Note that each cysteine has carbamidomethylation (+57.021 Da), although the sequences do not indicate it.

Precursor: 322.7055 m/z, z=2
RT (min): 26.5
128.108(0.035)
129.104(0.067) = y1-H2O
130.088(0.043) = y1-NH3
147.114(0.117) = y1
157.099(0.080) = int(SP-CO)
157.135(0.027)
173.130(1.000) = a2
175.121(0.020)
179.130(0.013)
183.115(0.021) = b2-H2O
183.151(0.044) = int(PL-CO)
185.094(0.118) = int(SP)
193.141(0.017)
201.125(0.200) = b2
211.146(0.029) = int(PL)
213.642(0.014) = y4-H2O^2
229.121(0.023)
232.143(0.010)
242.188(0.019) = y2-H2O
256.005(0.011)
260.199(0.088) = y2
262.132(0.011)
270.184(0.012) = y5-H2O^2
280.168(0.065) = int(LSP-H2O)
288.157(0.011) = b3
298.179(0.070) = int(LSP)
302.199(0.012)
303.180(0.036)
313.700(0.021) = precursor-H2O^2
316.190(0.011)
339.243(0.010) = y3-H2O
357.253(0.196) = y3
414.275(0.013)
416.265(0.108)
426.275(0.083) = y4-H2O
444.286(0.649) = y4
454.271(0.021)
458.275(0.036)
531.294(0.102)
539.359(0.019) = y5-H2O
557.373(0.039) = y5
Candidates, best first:
- SLSPLK | 50%
- SISPLK | 50%
Neutral mass: 643.396 Da

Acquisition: Organism of origin: Homo sapiens. Spectra were acquired by HCD fragmentation.